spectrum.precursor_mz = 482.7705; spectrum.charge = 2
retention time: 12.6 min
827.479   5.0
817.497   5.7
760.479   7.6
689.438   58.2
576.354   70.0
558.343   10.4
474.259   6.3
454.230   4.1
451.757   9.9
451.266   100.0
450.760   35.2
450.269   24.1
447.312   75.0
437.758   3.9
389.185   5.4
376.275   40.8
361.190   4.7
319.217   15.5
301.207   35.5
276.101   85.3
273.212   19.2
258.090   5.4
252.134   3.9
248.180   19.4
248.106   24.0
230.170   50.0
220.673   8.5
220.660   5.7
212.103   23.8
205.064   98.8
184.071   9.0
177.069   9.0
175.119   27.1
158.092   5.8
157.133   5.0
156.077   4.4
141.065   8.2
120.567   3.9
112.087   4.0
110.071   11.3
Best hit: M(ox)GALEAK(tmt) [99%]
PTMs: oxidation on M1 and a TMT 6/10/11-plex tag on K7
Molecular formula: C38[13C]4H74N9[15N]O13S
Monoisotopic mass: 963.5262 Da
Error: +0.2 ppm
Cleavages seen: 6 of 6
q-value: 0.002
Fragment annotation: 141.065 (b2-CH4SO) | 177.069 (a2) | 205.064 (b2) | 212.103 (b3-CH4SO) | 230.170 (cleaved tag) | 248.106 (a3) | 258.090 (b3-H2O) | 276.101 (b3) | 361.190 (a4) | 376.275 (y1) | 389.185 (b4) | 447.312 (y2) | 454.230 (b5-CH4SO) | 474.259 (p-NH3++) | 558.343 (y3-H2O) | 576.354 (y3) | 689.438 (y4) | 760.479 (y5) | 817.497 (y6)

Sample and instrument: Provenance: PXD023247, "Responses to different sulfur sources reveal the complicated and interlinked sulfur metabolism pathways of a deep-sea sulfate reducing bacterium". In terms of species, the sample is from Oceanidesulfovibrio marinus. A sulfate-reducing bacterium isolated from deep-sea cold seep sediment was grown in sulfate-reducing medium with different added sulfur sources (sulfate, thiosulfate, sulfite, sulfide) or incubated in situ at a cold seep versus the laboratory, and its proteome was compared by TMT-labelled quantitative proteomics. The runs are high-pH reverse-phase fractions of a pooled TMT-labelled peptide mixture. Conditions of this sample: run type: fraction series; strain: CS1; material: cells. Protease used: trypsin. Data were collected with HCD fragmentation on Q Exactive Plus.